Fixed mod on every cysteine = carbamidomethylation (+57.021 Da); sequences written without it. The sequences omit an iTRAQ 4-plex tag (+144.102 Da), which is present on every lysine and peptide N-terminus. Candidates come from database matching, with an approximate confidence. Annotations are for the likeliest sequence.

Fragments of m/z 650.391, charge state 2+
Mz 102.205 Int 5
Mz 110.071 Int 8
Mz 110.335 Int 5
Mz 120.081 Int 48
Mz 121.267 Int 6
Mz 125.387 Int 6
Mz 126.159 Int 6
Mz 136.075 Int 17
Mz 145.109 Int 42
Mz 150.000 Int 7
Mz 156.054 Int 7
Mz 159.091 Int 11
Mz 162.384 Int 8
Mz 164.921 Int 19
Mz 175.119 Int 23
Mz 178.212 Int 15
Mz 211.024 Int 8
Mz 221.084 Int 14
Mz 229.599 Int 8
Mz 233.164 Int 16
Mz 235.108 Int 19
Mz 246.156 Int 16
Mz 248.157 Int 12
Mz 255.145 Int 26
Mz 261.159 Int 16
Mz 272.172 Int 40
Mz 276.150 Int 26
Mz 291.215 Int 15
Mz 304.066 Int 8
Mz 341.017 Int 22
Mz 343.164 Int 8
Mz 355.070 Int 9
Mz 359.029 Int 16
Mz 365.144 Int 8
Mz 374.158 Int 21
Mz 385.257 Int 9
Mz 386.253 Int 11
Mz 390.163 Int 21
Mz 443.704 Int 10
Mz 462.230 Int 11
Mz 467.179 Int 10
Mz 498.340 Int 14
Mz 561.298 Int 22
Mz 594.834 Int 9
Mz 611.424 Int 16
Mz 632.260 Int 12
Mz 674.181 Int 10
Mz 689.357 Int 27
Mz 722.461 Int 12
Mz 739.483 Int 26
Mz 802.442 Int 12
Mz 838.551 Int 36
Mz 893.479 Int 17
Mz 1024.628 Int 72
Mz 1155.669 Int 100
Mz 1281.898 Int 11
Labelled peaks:
145.109 → cleaved tag
159.091 → imm(W)
175.119 → y1
248.157 → a1
255.145 → y2-17
272.172 → y2
276.150 → b1
385.257 → y3
462.230 → b2
498.340 → y4
561.298 → b3
611.424 → y5
689.357 → b4
722.461 → y6-17
739.483 → y6
802.442 → b5
838.551 → y7
1024.628 → y8
Leading candidate: MWVQLLIPR (99%)
Modifications: only the fixed ones
Chemical formula: C59[13C]3H102N15[15N]O12S
Monoisotopic mass: 1298.7655 Da
Explained intensity: 43%
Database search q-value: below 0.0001
Source protein: Proteasome activator complex subunit 3 (Psme3, P61290)
Location: 138-146
Species: Mus musculus
Order not shown by the fragments: none

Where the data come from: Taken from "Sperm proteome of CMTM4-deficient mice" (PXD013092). Biological source: Mus musculus. Experimental condition: material: sperm; itraq mix: Cmtm4 knockout and wild type. Digested with trypsin. For these measurements the instrument was Q Exactive.